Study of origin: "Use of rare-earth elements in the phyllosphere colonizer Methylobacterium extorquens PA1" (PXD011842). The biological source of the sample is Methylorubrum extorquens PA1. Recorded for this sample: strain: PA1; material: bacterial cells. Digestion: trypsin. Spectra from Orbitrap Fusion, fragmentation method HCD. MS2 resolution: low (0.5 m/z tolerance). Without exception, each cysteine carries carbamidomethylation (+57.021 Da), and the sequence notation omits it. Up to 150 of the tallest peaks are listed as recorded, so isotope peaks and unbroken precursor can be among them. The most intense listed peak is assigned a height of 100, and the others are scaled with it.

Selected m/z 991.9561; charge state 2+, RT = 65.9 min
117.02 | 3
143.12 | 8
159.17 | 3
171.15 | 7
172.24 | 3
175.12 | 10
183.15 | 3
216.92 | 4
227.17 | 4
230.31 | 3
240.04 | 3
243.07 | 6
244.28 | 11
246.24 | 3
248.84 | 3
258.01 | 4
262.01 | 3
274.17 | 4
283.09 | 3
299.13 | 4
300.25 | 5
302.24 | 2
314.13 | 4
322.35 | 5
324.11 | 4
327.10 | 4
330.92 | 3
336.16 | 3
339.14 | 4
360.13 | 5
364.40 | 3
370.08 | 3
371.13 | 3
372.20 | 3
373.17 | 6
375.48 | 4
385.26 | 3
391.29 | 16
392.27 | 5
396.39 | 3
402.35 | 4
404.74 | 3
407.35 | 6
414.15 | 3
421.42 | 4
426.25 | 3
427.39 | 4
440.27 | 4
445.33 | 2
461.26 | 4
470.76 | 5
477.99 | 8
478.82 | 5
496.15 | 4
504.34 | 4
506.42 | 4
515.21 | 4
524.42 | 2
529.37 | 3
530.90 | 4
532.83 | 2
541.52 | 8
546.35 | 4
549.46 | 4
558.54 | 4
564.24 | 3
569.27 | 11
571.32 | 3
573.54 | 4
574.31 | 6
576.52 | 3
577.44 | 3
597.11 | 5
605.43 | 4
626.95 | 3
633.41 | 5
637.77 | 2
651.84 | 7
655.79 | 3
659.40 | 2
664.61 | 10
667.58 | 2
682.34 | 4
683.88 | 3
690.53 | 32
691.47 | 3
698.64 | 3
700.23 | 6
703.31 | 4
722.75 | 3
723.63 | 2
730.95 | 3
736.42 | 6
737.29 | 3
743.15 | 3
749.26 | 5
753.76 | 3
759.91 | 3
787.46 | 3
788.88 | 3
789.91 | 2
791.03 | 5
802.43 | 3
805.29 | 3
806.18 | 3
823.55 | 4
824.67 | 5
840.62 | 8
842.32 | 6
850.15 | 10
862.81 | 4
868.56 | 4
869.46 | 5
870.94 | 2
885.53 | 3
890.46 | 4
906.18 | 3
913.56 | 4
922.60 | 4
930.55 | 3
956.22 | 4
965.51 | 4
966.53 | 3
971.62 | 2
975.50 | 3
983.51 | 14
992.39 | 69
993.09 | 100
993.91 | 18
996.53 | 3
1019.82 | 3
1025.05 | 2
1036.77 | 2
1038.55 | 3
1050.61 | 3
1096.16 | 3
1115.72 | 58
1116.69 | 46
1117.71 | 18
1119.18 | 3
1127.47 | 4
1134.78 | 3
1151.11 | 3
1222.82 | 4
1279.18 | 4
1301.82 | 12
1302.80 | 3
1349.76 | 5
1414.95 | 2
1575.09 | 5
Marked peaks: 175.12 y1+ +R, 576.52 y4+ +HTY, 633.41 y5+ +G, 690.53 y6+ +G, 1115.72 y10+, 1301.82 y11+ +W, 1414.95 y12+ +L, 1575.09 y13+ +C, 569.27 b4+, 682.34 b5+ +L, 868.56 b6+ +W, 965.51 b7+ +P, 421.42 y3-H2O+, 244.28 b2-H2O+, 391.29 b3-H2O+, 541.52 a4+, 840.62 a6+, 159.17 immonium W, 392.27 b3-H2O+ isotope, 691.47 y6+ isotope, 1116.69 y10+ isotope, 1302.80 y11+ isotope
Suggested sequence: CTFCLWPQTVGGHTYR 0.99
PTMs: only the fixed ones
Elemental formula: C88H127N25O24S2
Calculated monoisotopic mass: 1981.8927 Da
Precursor error: +2.5 ppm
Share of listed intensity explained: 27%
Bonds covered: 9 of 15
Protein's organism: Methylorubrum extorquens
Observed mass: 1981.898 Da